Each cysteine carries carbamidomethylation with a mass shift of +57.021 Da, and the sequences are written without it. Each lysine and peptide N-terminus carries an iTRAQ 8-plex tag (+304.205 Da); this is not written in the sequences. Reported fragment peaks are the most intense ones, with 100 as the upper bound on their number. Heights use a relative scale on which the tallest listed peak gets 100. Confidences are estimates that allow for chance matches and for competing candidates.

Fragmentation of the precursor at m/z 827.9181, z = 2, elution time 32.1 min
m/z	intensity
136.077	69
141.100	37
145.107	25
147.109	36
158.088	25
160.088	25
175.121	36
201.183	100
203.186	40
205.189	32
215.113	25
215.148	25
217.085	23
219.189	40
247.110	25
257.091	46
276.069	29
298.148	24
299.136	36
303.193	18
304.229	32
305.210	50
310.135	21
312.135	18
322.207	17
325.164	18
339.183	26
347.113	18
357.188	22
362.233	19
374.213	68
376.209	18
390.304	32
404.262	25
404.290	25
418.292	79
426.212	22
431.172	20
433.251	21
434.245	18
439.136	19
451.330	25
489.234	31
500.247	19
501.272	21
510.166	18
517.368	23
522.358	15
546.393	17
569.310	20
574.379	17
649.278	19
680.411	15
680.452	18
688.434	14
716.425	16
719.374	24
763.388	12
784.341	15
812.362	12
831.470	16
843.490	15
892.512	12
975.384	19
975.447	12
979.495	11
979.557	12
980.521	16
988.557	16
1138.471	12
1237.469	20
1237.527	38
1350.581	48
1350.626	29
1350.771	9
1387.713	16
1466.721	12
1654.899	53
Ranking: {"IVYYYCDAAGR": "99%"}
Formula: C68[13C]7H111N18[15N]O21S; Theoretical neutral mass: 1653.8128 Da; Share of listed intensity explained: 28%; Species: Rattus norvegicus; Observed mass: 1653.822 Da
Assigned peaks:
ion	m/z
b1	418.29
imm. Y	136.08
y4	374.21
whole tag	305.21
y10	1237.53
y1	175.12
a1	390.30
y5	489.23
y2-NH3	215.11
b2	517.37
y4-NH3	357.19
y6	649.28
y8	975.38
int YCDA	510.17
b5-H2O	988.56
b4	843.49
y9	1138.47

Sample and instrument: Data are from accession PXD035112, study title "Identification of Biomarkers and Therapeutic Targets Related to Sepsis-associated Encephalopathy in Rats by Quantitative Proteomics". This sample is of Rattus norvegicus origin. The digest was prepared with trypsin. Analysis was carried out on TripleTOF 5600.